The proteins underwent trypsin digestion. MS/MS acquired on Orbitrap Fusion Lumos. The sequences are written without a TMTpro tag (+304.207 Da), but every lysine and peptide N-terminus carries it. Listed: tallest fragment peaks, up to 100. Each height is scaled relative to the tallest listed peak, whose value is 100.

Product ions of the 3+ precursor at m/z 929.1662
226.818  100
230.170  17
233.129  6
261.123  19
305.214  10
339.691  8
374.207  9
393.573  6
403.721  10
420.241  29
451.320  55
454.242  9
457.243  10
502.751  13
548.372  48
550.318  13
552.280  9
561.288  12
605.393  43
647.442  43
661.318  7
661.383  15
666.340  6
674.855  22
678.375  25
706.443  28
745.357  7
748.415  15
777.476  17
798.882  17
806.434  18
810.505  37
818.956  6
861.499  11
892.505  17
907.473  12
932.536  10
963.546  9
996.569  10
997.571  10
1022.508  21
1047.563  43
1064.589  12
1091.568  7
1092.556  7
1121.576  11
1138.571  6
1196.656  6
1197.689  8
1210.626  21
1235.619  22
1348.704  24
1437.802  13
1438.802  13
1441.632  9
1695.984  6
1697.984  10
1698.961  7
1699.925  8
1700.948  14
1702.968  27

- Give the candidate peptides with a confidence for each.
  SSAQQTDVNLPYITADATGPK, probability 99%

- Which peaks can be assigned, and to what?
  y1 = 451.320, y2 = 548.372, y3 = 605.393, y4 = 706.443, y5 = 777.476, y6 = 892.505, y7 = 963.546, y8 = 1064.589, y11 = 1437.802, b3 = 550.318, b4 = 678.375, b5 = 806.434, b6 = 907.473, b7 = 1022.508, b8 = 1121.576, b9 = 1235.619, b10 = 1348.704, y8-NH3 = 1047.563, int. PY-CO = 233.129, int. PY = 261.123, int. LPY = 374.207, int. PYITAD = 661.318, whole tag = 305.214, y11 isotope = 1438.802

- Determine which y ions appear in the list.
  y1, y2, y3, y4, y5, y6, y7, y8 and y11.

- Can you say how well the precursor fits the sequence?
  Error in ppm: -0.8 (calculated m/z 929.1670).